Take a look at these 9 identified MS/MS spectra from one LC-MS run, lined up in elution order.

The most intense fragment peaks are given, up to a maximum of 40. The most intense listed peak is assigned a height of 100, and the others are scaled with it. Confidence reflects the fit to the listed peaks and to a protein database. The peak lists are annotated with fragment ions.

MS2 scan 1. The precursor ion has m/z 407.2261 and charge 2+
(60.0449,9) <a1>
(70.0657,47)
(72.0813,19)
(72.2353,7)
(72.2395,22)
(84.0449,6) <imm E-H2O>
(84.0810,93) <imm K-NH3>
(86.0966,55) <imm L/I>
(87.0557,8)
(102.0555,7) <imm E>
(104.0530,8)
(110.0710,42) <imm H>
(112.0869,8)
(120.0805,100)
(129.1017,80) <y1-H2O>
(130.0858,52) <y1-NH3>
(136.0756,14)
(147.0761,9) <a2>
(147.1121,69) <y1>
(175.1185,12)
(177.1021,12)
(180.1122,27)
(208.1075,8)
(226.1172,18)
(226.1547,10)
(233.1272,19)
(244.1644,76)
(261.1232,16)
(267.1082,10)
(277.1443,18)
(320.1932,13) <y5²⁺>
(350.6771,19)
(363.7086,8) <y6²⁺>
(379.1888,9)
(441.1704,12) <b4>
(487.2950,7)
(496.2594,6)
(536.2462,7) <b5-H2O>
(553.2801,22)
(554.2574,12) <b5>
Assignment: SSHELLK - 0.99
Chemical formula: C35H60N10O12
Intensity explained: 48%
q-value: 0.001
Taxon: Nitrospira moscoviensis
Order not fixed by the main ion series: H3-E4

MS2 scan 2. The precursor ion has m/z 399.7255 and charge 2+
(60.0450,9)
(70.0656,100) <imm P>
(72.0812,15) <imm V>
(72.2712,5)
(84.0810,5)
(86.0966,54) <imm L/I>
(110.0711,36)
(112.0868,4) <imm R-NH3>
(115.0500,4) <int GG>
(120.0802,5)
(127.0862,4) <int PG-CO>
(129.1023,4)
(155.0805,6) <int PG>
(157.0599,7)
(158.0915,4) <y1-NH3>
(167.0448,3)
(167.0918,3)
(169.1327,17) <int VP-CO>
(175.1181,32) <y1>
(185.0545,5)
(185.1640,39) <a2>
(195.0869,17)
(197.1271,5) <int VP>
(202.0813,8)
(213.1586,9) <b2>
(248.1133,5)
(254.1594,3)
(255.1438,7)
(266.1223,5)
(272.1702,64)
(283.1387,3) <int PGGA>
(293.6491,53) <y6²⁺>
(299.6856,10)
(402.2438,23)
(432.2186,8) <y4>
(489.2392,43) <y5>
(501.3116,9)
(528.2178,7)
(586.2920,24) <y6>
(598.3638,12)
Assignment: IVPGGAER - 0.98
Chemical formula: C34H59N11O11
Intensity explained: 63%
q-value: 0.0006
Taxon: Nitrospira moscoviensis
Order not fixed by the main ion series: I1-V2, G5-E7

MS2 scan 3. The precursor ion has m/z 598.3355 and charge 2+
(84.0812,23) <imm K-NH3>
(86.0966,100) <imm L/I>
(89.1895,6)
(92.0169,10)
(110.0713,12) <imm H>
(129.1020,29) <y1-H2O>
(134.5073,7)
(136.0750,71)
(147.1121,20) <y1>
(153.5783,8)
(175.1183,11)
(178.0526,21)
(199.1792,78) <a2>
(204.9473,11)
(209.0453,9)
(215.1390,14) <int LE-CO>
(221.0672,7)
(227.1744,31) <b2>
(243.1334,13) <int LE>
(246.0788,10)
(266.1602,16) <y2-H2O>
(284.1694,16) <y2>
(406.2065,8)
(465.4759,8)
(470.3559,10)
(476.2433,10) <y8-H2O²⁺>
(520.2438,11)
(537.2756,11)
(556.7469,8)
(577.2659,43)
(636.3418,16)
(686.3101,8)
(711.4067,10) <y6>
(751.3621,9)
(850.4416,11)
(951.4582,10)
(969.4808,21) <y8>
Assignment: ILEEAEKVHK - 0.90
Chemical formula: C53H90N14O17
Intensity explained: 55%
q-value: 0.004
Taxon: Nitrospira moscoviensis
Order not fixed by the main ion series: A5-V8

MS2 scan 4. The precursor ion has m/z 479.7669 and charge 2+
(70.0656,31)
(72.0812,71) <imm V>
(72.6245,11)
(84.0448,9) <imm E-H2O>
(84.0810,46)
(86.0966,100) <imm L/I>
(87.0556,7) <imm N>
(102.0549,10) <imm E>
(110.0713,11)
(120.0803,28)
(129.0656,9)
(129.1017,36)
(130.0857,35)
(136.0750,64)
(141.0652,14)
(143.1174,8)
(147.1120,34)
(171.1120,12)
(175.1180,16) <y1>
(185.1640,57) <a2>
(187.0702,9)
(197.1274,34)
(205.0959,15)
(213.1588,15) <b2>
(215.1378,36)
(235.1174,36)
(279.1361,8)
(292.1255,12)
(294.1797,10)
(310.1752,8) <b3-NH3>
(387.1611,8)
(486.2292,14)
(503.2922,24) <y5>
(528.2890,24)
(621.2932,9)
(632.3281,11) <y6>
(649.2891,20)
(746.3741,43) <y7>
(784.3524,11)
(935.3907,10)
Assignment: VLNEGGTIR - 0.99
Chemical formula: C40H71N13O14
Intensity explained: 38%
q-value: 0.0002
Taxon: Nitrospira moscoviensis
Order not fixed by the main ion series: V1-L2, G5-I8

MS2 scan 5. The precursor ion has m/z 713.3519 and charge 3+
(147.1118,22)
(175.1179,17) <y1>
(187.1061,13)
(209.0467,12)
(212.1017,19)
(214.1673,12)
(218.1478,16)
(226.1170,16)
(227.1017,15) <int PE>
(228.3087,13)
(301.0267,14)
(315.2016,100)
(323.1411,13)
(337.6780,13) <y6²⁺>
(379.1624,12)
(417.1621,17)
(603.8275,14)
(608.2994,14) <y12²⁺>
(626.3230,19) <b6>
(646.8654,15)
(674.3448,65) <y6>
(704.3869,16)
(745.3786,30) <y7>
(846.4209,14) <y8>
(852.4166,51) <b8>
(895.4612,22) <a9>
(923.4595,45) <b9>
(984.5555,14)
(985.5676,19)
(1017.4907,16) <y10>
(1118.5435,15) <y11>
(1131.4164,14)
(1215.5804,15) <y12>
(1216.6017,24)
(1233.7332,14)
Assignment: RPTSPSPEAPTGNTAPVESSR - 0.90
Chemical formula: C88H144N28O34
Intensity explained: 46%
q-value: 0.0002
Taxon: Nitrospira moscoviensis
Order not fixed by the main ion series: R1-S6, P7-E8, G12-N13, P16-S20

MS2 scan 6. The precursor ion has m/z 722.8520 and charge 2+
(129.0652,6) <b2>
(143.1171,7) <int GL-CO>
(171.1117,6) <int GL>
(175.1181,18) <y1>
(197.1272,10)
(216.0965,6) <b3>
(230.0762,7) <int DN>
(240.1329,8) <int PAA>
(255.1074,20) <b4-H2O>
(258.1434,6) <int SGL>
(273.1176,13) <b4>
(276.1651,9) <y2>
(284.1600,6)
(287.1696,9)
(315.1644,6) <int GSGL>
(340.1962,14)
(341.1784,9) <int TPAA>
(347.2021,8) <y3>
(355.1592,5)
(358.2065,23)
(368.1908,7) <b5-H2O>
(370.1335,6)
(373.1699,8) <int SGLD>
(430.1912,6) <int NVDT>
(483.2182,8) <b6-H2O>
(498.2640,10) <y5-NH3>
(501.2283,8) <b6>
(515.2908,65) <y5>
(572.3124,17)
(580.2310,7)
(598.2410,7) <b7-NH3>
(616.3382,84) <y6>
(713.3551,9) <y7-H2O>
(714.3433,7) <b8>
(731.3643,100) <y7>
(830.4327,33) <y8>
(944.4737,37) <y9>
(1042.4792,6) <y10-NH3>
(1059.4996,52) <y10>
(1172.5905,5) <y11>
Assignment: AGSGLDNVDTPAATR - 0.99
Chemical formula: C58H97N19O24
Intensity explained: 86%
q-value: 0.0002
Taxon: Nitrospira moscoviensis
Order not fixed by the main ion series: A1-G2, P11-A12

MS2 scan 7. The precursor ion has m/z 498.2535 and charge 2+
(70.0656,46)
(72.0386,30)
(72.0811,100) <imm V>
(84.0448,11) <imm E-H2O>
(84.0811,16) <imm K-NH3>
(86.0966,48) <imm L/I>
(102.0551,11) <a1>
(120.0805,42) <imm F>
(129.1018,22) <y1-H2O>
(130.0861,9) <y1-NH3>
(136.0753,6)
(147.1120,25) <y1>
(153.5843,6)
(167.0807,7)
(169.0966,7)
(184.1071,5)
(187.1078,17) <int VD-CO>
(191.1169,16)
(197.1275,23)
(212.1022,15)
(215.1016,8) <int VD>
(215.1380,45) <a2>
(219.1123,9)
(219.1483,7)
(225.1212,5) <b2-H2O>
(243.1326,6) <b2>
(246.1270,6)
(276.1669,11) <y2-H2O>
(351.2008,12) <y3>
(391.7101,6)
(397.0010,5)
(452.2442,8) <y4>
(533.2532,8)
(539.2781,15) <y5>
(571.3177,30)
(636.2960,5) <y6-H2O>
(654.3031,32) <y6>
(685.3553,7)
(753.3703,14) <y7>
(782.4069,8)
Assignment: ELVDSTGFK - 0.99
Chemical formula: C44H70N10O16
Intensity explained: 65%
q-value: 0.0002
Taxon: Nitrospira moscoviensis
Order not fixed by the main ion series: E1-L2, G7-F8

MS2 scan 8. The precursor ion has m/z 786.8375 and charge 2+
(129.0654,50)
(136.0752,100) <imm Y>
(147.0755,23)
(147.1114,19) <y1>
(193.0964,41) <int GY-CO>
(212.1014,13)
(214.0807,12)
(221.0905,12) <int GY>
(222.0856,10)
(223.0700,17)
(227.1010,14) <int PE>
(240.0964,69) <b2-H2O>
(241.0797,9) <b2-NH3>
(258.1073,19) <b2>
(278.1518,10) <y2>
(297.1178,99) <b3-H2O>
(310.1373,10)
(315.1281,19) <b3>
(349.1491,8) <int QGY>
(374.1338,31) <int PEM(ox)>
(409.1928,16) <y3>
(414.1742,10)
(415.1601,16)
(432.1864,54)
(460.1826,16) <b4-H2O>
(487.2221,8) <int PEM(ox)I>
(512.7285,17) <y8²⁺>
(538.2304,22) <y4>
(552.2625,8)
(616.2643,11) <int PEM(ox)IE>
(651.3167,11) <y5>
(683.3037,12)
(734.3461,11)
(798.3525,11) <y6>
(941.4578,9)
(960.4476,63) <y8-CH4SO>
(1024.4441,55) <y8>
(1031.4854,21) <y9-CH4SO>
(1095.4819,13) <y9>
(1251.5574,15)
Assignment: EQGYAPEM(ox)IEMMK - 0.99
Chemical formula: C66H105N15O23S3
Intensity explained: 73%
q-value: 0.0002
Order not fixed by the main ion series: E1-Q2, P6-E7

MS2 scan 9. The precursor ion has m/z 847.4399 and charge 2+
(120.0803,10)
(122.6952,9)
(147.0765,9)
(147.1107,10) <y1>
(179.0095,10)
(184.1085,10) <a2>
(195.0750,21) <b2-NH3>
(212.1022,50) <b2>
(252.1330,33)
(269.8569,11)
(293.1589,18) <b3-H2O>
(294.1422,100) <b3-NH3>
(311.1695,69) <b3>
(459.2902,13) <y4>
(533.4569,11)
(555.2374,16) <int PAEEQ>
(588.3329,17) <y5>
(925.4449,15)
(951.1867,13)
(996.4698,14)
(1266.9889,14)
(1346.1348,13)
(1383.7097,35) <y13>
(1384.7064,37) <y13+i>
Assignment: NPVPAEEQAAVEALQK - 0.90
Chemical formula: C73H120N20O26
Intensity explained: 71%
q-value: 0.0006
Taxon: Nitrospira moscoviensis
Order not fixed by the main ion series: N1-P2, P4-V11, A13-Q15

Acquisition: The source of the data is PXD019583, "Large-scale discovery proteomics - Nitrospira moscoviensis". Taxon: Nitrospira moscoviensis. Experimental condition: run type: fraction series; strain: M-1; genome: NZ_CP011801.1; material: cells; medium: NOB mineral salts medium with nitrite; setting: membrane bioreactor, steady state; extract: soluble protein fraction, high pH reversed-phase fractionated; fraction: high pH fraction 2. The peptides result from digestion with trypsin. Tandem mass spectra were obtained on Q Exactive.